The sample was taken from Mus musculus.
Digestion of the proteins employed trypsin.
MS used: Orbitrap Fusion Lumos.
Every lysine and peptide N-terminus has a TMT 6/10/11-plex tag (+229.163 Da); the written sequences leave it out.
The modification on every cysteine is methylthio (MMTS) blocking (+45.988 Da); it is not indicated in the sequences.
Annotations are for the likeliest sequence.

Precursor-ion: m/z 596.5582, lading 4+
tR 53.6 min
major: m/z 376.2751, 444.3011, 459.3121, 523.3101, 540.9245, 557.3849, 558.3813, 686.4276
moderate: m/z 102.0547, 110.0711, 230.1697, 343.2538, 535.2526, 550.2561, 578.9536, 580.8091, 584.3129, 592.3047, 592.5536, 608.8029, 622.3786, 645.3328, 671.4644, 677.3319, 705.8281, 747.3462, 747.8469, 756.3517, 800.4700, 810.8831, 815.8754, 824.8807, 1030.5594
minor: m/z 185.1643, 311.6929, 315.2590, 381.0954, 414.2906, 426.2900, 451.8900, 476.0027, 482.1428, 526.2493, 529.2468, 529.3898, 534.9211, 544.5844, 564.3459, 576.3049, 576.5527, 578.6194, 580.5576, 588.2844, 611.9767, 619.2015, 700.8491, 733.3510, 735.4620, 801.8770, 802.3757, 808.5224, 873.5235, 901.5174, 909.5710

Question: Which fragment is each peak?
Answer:
- y1 +K, 376.28
- y2 +M[Oxidation], 523.31
- y3 +V, 622.38
- y3^2+, 311.69
- y4 +L, 735.46
- y7^2+ +Y[Phospho]TH, 608.80
- y8^2+ +H, 677.33
- y8^3+, 451.89
- b1 +I, 343.25
- b2 +T, 444.30
- b3 +I, 557.38
- b4 +E, 686.43
- b5 +N, 800.47
- b6 +T, 901.52
- b7 +E, 1030.56
- b8^2+ +H, 584.31
- b9^2+ +Y[Phospho], 705.83
- b10^2+ +T, 756.35
- b11^2+ +H, 824.88
- b11^3+, 550.26
- y2-CH4SO, 459.31
- y3-CH4SO, 558.38
- y4-CH4SO, 671.46
- y5-CH4SO, 808.52
- y6-CH4SO, 909.57
- y8-CH4SO^2+, 645.33
- b2-H2O, 426.29
- b10-H2O^2+, 747.35
- b11-H2O^2+, 815.88
- a1, 315.26
- a3, 529.39
- a6, 873.52
- parent-CH4SO^4+, 580.56
- parent-NH3^4+, 592.30
- int(HY[Phospho]), 381.10
- int(HY[Phospho]T), 482.14
- int(HY[Phospho]TH), 619.20
- imm(E), 102.05
- imm(H), 110.07
- intact tag, 230.17
- parent-NH3^4+ iso1, 592.55
- b10-H2O^2+ iso1, 747.85

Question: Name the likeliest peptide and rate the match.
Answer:
  ITIENTEHY[Phospho]THLVM[Oxidation]K, 98%

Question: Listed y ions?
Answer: y1, y2, y3, y4, y7 and y8.